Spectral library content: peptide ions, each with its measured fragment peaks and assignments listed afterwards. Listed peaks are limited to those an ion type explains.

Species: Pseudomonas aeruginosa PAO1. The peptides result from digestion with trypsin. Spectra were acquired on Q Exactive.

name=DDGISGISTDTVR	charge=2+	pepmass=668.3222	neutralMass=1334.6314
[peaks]
175.1193	7 = y1
231.0615	34 = b2
274.1874	7 = y2
288.0819	55 = b3
373.1720	7 = internal DGIS
375.2360	19 = y3
678.3403	28 = y6
791.4193	9 = y7
848.4492	28 = y8
935.4733	100 = y9
Conf.: almost certain

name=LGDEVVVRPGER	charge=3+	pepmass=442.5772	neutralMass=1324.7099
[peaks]
158.0921	2 = y1-NH3
171.1135	7 = b2
171.1488	1 = internal VV-CO
173.0553	6 = internal GD
175.1186	28 = y1
199.1440	2 = internal VV
217.0820	2 = internal DE-CO
245.0762	5 = internal DE
284.1229	1 = internal PGE
286.1388	2 = b3
302.0970	10 = internal GDE
344.1451	1 = internal DEV
357.2060	2 = y6^2
401.1660	5 = internal GDEV
406.7397	12 = y7^2
456.2744	19 = y8^2
458.2348	14 = y4
520.7963	36 = y9^2
567.3038	2 = b11-H2O^2
578.3082	24 = y10^2
597.3097	6 = y5-NH3
606.8192	100 = y11^2
696.3755	8 = y6-NH3
795.4428	9 = y7-NH3
Conf.: almost certain

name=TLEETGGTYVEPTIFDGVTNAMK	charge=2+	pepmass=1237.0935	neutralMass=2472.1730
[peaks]
187.1439	30 = a2
215.1388	26 = b2
243.1335	6 = internal LE
259.0927	11 = internal EE
344.1804	6 = b3
372.1748	8 = internal LEE
463.2326	9 = y4
473.2226	10 = b4
564.2837	22 = y5
574.2891	7 = internal PTIFD
720.3732	58 = y7
771.3533	11 = b8-H2O
835.4034	21 = y8
982.4688	32 = y9
1196.5906	8 = y11
1276.6259	10 = y12-NH3
1293.6462	100 = y12
1405.6927	8 = y13-NH3
1422.7002	39 = y13
1521.7673	33 = y14
1684.8108	25 = y15
Conf.: almost certain